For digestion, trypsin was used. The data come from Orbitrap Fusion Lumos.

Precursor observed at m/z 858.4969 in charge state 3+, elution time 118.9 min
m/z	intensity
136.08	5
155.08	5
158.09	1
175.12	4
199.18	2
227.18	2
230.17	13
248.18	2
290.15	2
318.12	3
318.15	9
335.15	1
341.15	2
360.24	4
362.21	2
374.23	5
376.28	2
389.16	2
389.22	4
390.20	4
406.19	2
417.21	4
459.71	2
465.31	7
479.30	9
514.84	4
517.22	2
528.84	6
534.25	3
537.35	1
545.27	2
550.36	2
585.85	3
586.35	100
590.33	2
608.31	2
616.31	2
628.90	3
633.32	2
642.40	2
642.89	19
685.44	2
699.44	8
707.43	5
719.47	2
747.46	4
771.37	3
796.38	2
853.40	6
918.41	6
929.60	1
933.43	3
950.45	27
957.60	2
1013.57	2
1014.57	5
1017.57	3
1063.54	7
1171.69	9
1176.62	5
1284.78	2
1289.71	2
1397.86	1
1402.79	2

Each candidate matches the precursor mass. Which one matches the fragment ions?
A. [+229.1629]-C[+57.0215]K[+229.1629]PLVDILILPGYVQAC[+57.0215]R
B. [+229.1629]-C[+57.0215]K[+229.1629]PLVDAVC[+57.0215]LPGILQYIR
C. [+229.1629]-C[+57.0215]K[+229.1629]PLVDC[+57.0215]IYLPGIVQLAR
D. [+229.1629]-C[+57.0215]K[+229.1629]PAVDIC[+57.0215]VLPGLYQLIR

A, that is, [+229.1629]-C[+57.0215]K[+229.1629]PLVDILILPGYVQAC[+57.0215]R.

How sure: confident
Matched peaks:
y1 175.12
y2 335.15
y3 406.19
y4 534.25
y5 633.32
y6 796.38
y7 853.40
y8 950.45
y9 1063.54
y10 1176.62
y11 1289.71
y12 1402.79
b1 390.20
b2 747.46
b2 2+ 374.23
b4 957.60
b4 2+ 479.30
b5 2+ 528.84
b6 1171.69
b6 2+ 586.35
b7 1284.78
b7 2+ 642.89
b8 1397.86
b8 2+ 699.44
y1-NH3 158.09
y2-NH3 318.12
y3-NH3 389.16
y4-NH3 517.22
y8-NH3 933.43
a1 362.21
a2 719.47
a4 929.60
int. PG 155.08
int. IL-CO 199.18
int. IL 227.18
int. PGY 318.15
int. PGYV 417.21
int. PGYVQ 545.27
int. PGYVQA 616.31
immonium Y 136.08
cleaved tag 230.17